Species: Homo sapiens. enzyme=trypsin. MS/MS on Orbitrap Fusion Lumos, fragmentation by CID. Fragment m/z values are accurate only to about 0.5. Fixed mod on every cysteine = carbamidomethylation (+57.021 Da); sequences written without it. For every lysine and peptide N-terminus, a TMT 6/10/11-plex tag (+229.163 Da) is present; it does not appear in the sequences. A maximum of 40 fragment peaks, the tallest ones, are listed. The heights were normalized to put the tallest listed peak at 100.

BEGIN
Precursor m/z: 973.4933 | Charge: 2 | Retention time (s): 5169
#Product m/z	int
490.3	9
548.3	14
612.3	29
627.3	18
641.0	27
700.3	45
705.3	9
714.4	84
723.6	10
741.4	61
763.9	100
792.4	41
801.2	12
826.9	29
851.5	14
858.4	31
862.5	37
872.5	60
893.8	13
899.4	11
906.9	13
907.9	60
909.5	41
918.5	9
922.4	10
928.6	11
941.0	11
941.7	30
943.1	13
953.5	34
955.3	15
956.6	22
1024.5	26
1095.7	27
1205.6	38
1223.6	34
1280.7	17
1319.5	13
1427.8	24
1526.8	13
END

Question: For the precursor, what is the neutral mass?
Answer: First m/z − 1.00728, then × 2: 1944.972 Da.

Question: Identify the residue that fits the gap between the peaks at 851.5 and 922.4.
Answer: Spacing 70.9 -> alanine (A), residue mass 71.0.

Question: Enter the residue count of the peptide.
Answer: Residue count: 16.

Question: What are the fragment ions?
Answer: 851.5 y8; 922.4 y9; 1205.6 y12; 1319.5 y13; 490.3 b2; 627.3 b3; 741.4 b4; 953.5 b6; 1024.5 b7; 1095.7 b8; 548.3 b8++; 1223.6 b9; 1280.7 b10; 641.0 b10++; 1427.8 b11; 714.4 b11++; 1526.8 b12; 763.9 b12++; 792.4 b13++; 872.5 b14++; 907.9 b15++; 705.3 y7-H2O

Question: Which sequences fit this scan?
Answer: FLHNPDAAQGFVGCAL [0.99]

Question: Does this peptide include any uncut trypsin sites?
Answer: None present.